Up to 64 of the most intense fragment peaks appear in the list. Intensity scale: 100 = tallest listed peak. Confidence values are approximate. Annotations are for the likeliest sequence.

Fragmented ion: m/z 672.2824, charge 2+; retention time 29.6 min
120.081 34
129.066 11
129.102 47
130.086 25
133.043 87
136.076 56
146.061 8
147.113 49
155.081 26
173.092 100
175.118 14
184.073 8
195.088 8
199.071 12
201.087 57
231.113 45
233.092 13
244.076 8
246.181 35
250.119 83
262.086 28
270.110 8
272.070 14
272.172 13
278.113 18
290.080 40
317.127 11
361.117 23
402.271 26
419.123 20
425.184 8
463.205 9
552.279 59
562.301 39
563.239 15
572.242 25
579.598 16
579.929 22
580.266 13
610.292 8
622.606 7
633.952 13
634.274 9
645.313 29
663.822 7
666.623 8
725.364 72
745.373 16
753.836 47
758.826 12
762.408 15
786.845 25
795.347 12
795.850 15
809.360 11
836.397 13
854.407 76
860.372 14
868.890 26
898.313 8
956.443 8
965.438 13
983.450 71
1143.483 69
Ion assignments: 147.11 [y1], 246.18 [y2], 402.27 [y4], 562.30 [y5], 725.36 [y6], 854.41 [y7], 983.45 [y8], 1143.48 [y9], 572.24 [y9 2+], 201.09 [b2], 361.12 [b3], 129.10 [y1-H2O], 130.09 [y1-NH3], 836.40 [y7-H2O], 965.44 [y8-H2O], 563.24 [y9-H2O 2+], 173.09 [a2], 262.09 [internal EC[+57.0215]-CO], 272.07 [internal EC[+57.0215]-H2O], 290.08 [internal EC[+57.0215]], 317.13 [internal C[+57.0215]GV], 419.12 [internal EC[+57.0215]E], 133.04 [C(cam) immonium], 136.08 [Y immonium]
Proposed peptides:
#1 AEC[+57.0215]EEYC[+57.0215]GVVK (confident, 99%)
Error: -2.3 ppm
Intensity explained: 58%
Backbone bonds with an ion: 8 of 10
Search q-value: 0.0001
Protein's organism: Dicentrarchus labrax
Neutral mass: 1342.550 Da
Residues whose order the peaks leave open: A1-E2, G8-V9

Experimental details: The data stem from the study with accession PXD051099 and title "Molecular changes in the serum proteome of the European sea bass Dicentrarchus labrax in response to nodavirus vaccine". Material from Dicentrarchus labrax was analysed. The sample: material: blood serum. The proteins underwent trypsin digestion. The data come from Orbitrap Exploris 480.